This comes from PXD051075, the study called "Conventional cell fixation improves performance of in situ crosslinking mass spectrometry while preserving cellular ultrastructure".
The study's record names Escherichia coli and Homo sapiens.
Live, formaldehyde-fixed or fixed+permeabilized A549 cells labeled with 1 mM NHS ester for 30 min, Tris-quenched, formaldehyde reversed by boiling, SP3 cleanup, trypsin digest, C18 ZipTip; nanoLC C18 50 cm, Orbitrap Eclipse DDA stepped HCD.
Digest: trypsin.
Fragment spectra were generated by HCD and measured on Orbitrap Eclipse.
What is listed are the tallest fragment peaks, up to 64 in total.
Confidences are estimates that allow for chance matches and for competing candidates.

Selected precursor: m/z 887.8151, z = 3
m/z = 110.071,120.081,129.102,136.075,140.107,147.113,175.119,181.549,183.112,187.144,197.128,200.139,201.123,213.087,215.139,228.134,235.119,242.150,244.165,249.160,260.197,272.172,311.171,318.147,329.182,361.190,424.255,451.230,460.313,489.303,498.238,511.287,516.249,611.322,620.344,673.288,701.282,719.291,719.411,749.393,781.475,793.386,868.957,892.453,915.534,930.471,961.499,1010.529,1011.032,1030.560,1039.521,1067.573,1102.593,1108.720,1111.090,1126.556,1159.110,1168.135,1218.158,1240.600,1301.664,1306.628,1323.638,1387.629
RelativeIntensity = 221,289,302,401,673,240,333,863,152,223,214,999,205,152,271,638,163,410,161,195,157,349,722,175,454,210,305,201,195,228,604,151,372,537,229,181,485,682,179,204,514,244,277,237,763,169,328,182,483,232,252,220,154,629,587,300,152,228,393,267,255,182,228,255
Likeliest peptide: NITLSLVANPSHLEAADPVVMGK[+56.0262]TK (toss-up, 40%) / something unlisted (toss-up, 60%)
Observed mass: 2660.423 Da
Fragment assignments:
ion	m/z
y1+	147.113
y4+	489.303
y5+	620.344
y6+	719.411
y8+	915.534
y9+	1030.560
y19++	1010.529
b2+	228.134
b3+	329.182
y1-H2O+	129.102
b3-H2O+	311.171
b4-H2O+	424.255
b5-H2O+	511.287
a2+	200.139
int HLEA	451.230
imm(H)	110.071